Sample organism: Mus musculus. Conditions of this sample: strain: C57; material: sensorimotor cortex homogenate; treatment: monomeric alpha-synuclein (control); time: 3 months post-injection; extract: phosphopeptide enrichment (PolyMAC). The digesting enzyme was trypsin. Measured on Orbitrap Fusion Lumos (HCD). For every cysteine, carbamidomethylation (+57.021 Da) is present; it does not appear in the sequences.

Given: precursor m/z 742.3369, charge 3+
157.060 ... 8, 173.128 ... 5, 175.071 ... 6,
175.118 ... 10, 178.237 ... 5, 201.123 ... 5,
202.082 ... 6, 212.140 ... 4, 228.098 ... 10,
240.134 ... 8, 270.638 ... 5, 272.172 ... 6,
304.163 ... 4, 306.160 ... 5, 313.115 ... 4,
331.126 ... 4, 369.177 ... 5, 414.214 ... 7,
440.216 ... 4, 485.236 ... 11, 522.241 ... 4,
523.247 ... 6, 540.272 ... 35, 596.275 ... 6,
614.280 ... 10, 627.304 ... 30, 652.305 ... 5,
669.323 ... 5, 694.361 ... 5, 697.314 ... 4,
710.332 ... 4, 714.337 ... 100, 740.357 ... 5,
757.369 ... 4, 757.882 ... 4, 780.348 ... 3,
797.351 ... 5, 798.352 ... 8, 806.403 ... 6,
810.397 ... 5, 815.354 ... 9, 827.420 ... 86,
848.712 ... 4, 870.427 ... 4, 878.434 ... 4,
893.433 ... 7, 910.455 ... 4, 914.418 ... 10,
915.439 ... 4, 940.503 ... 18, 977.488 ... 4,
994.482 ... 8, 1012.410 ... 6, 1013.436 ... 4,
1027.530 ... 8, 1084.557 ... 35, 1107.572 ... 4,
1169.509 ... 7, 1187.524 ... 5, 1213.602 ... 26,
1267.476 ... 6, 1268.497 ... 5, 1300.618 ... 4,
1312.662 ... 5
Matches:
* SSAGS[+79.9663]LESNVEGSIISSPHMR: 75%
* SS[+79.9663]AGSLESNVEGSIISSPHMR: 10%
* S[+79.9663]SAGSLESNVEGSIISSPHMR: 10%
Taxon: Mus musculus
Observed mass: 2223.989 Da
Peaks accounted for (first sequence): 714.337 y6, 827.420 y7, 540.272 y4, 1084.557 y10, 627.304 y5, 1213.602 y11, 940.503 y8, 485.236 b6-H3PO4, 914.418 b10-H3PO4, 228.098 b3-H2O, 175.118 y1, 614.280 b7-H3PO4, 815.354 b9-H3PO4, 1027.530 y9, 157.060 b2-H2O, 414.214 y7++, 523.247 y4-NH3, 1267.476 b13-H2O, 175.071 b2, 202.082 int(SN), 270.638 y4++, 810.397 y7-NH3, 306.160 y2, 1187.524 b13-H3PO4, 1312.662 y12, 173.128 int(SI-CO), 201.123 int(SI), 331.126 int(ESN), 313.115 int(ESN-H2O), 697.314 y6-NH3, 757.369 y14++, 878.434 y16++